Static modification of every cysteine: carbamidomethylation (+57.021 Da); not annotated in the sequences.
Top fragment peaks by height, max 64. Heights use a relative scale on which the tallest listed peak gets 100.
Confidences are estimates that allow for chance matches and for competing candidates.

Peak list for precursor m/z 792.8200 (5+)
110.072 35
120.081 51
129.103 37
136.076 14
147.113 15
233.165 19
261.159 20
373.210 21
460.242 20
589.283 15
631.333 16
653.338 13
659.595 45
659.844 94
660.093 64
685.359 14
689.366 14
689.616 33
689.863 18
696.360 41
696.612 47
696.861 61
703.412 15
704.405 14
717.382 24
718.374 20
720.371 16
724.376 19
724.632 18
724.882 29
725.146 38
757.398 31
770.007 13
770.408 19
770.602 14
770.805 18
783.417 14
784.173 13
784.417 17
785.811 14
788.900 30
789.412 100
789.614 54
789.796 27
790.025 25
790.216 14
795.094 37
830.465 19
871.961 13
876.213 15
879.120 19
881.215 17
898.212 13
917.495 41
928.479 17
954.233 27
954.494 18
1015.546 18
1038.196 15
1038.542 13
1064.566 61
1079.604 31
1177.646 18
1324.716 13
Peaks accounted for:
1064.566 → y9
120.081 → Imm-F
917.495 → y8
129.103 → y1-H2O
795.094 → b20(3+)
110.072 → Imm-H
757.398 → b19(3+)
788.900 → y13(2+)
717.382 → y6
373.210 → y3
460.242 → y4
830.465 → y7
724.376 → b18(3+)
879.120 → b22(3+)
1177.646 → y10
720.371 → y12(2+)
147.113 → y1
589.283 → y5
770.007 → y32(5+)
1324.716 → y11
First choice: LPNDSRVERRFHFSQSLTVIHDFLFSLKESPEK at M+1
Confidence: 85%
Other possibilities: something else 15%
PTMs: none | Share of listed intensity explained: 31% | Bond coverage: 15 of 32

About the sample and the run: Source organism: Homo sapiens. Proteolysis was carried out with trypsin. Fragmentation | HCD.